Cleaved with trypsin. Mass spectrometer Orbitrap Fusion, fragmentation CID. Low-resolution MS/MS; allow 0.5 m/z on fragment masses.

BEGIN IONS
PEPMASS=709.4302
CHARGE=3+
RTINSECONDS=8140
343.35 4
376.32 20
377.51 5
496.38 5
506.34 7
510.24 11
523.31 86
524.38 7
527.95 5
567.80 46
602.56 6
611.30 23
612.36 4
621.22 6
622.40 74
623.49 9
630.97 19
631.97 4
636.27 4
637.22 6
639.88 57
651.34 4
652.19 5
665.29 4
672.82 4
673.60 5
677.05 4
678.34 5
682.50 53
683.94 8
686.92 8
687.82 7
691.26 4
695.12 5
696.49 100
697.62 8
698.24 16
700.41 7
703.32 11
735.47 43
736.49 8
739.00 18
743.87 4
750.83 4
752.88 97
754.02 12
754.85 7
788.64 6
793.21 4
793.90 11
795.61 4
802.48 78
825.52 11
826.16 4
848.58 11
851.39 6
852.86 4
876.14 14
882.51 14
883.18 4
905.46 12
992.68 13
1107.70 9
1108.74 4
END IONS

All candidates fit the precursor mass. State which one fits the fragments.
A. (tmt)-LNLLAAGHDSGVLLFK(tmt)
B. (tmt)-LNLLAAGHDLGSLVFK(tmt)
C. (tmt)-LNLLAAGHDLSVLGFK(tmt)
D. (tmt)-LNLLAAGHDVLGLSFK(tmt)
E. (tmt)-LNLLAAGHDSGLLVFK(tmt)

Answer: E ((tmt)-LNLLAAGHDSGLLVFK(tmt)).

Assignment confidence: high, 99%
Peak labels: 376.32 [y1], 523.31 [y2], 622.40 [y3], 735.47 [y4], 848.58 [y5], 905.46 [y6], 992.68 [y7], 1107.70 [y8], 651.34 [y10++], 686.92 [y11++], 343.35 [b1], 825.52 [b6], 882.51 [b7], 510.24 [b8++], 567.80 [b9++], 611.30 [b10++], 639.88 [b11++], 696.49 [b12++], 752.88 [b13++], 802.48 [b14++], 876.14 [b15++], 506.34 [y2-NH3], 630.97 [b11-H2O++], 793.90 [b14-NH3++ or b14-H2O++], 703.32 [parent-H2O+++], 377.51 [y1 isotope], 524.38 [y2 isotope], 623.49 [y3 isotope], 1108.74 [y8 isotope]